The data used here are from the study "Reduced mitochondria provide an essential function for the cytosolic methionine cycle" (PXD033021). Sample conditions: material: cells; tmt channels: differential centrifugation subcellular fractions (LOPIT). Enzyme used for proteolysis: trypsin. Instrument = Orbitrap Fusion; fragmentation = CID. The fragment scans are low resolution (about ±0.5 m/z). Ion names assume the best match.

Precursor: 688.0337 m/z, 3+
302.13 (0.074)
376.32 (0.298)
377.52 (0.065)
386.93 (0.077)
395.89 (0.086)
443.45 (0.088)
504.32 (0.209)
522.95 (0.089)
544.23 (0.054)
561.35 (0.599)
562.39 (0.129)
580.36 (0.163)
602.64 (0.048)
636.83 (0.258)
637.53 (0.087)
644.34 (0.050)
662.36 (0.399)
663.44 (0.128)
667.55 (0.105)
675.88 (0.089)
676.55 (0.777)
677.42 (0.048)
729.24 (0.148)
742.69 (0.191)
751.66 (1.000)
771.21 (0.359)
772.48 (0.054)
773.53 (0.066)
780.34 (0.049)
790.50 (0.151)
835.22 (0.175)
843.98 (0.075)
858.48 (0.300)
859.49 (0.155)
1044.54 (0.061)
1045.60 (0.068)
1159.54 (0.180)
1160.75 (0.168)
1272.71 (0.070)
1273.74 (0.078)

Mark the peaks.
376.32  y1
504.32  y2
561.35  y3
662.36  y4
790.50  y5
395.89  y5++
602.64  y8++
667.55  y9++
858.48  b6
1044.54  b7
522.95  b7++
1159.54  b8
580.36  b8++
1272.71  b9
636.83  b9++
751.66  b11++
780.34  b12++
843.98  b13++
544.23  y3-NH3
644.34  y4-H2O
772.48  y5-H2O
771.21  b12-H2O++
562.39  y3 iso1
663.44  y4 iso1

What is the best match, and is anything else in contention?
(+229.16)-DGDVLEWDLQTGQK(+229.16) [almost certain, 99%]

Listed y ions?
y1, y2, y3, y4, y5, y8 and y9.

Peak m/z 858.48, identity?
The ion b6 accounts for m/z 858.48: the first 6 residues (DGDVLE), charge 1+.

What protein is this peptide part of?
U3 small nucleolar RNA-interacting protein 2 (PAPYR_4354, A0ABQ8UQ03), residues 105 to 118.

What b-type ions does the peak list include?
b6, b7, b8, b9, b11, b12 and b13.